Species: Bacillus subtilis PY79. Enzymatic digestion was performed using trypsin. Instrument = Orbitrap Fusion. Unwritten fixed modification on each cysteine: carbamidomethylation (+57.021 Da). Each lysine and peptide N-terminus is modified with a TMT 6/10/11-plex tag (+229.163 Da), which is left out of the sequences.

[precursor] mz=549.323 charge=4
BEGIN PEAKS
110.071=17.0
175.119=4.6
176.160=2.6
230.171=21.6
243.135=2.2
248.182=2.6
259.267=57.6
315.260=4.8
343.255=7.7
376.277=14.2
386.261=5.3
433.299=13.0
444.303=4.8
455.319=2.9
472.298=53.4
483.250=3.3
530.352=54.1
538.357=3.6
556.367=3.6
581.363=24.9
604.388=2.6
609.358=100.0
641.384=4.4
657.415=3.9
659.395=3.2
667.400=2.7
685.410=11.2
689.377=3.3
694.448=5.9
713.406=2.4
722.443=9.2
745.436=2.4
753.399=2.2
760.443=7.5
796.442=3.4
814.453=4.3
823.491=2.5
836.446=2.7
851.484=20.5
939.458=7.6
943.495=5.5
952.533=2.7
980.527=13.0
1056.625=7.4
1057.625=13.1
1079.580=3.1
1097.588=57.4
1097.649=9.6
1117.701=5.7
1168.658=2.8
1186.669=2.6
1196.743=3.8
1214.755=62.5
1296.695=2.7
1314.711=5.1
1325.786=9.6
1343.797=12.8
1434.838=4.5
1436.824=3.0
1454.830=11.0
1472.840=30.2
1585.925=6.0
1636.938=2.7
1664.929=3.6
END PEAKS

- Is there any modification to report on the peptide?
  No modification to report.

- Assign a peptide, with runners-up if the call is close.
  IEHIEEPKTEPGK
Estimated confidence: very strong

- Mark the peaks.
  y1 +K at 376.277 | y2 +G at 433.299 | y3 +P at 530.352 | y4 +E at 659.395 | y5 +T at 760.443 | y6 +K at 1117.701 | y7 +P at 1214.755 | y8 +E at 1343.797 | y9 +E at 1472.840 | y10 +I at 1585.925 | b1 +I at 343.255 | b2 +E at 472.298 | b3 +H at 609.358 | b4 +I at 722.443 | b5 +E at 851.484 | b6 +E at 980.527 | b8 +PK at 1434.838 | b10 +TE at 1664.929 | y4-H2O at 641.384 | y7-H2O at 1196.743 | y8-H2O at 1325.786 | y9-H2O at 1454.830 | a1 at 315.260 | a2 at 444.303 | a3 at 581.363 | a4 at 694.448 | a5 at 823.491 | a6 at 952.533 | a10 at 1636.938 | prec^2 at 1097.649 | IE internal at 243.135 | PK internal at 455.319 | PKT-H2O internal at 538.357 | PKT internal at 556.367 | EPKT internal at 685.410 | EEPK internal at 713.406 | imm(H) at 110.071 | cleaved tag at 230.171